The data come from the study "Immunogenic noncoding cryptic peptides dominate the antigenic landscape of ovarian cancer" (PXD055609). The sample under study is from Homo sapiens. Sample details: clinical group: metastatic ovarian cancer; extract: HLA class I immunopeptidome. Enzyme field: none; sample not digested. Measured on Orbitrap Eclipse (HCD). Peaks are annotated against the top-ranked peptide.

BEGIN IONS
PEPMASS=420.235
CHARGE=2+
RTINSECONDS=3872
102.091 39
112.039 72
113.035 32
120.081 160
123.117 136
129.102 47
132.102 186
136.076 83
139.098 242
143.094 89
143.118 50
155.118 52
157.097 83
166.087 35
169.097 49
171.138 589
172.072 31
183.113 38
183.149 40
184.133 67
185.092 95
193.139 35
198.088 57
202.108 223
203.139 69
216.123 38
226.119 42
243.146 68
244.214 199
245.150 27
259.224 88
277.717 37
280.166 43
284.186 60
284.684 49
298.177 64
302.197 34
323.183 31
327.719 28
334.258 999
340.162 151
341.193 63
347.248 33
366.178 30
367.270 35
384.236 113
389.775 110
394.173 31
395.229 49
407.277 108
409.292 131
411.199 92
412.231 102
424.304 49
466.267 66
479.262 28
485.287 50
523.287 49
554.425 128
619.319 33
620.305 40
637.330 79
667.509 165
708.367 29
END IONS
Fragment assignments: 132.102 [y1], 185.092 [b2], 157.097 [a2], 637.330 [b7], 203.139 [y2], 466.267 [b5], 298.177 [b3], 523.287 [b6], 395.229 [b4], 280.166 [b3-H2O], 620.305 [b7-NH3], 619.319 [b7-H2O], 708.367 [b8]
Rank 1: SPLPAGNAL
Probability correct: 90%
Also possible: nothing close
Modified residues: none
Monoisotopic mass: 838.4549 Da
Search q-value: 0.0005